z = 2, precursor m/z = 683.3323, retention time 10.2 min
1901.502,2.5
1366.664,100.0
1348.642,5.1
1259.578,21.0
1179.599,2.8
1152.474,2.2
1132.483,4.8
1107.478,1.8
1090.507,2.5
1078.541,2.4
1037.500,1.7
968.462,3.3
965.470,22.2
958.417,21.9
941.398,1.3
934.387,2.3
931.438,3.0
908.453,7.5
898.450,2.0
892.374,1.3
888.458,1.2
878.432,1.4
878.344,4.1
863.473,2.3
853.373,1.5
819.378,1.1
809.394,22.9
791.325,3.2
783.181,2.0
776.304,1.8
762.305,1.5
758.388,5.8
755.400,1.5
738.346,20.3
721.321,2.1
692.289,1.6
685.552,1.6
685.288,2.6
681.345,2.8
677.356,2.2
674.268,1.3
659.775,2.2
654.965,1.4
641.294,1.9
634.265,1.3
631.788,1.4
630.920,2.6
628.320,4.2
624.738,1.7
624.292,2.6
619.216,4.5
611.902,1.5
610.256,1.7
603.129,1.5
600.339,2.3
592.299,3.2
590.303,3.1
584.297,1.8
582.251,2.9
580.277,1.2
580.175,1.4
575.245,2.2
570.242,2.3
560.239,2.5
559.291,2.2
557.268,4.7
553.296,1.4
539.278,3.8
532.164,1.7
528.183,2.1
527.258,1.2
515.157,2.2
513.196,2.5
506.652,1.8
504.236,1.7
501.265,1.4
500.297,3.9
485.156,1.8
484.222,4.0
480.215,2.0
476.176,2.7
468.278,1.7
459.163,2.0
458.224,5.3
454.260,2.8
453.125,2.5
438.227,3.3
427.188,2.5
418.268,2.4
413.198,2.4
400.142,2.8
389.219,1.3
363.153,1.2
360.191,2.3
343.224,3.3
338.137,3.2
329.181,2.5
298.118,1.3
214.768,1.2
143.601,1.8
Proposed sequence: GETLGVAPNENHK
Certainty: secure, 99%
Molecular formula: C57H92N18O21; Theoretical neutral mass: 1364.6684 Da; Explained intensity: 24%; Bonds covered: 9 of 12; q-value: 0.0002; Protein match: Uncharacterized protein (PDIGIT_LOCUS15163, A0A9W4XZB2); Location: 257-269; Precursor neutral mass: 1364.650 Da; Order not shown by the fragments: G1-E2, N11-K13
Ion assignments: y4 at 527.258; y5 at 641.294; y6 at 738.346; y7 at 809.394; y8 at 908.453; y9 at 965.470; y10 at 1078.541; y11 at 1179.599; y11^2 at 590.303; b5 at 458.224; b7 at 628.320; b10 at 968.462; y6-NH3 at 721.321; b6-H2O at 539.278

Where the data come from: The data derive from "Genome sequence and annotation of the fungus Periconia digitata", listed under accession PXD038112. Origin (species): Periconia digitata. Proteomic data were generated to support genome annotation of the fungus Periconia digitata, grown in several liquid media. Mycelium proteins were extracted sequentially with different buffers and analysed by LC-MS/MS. Sample details: strain: Y3 (CNCM I-4278); material: mycelium. The protease used was trypsin. Which instrument? timsTOF Pro.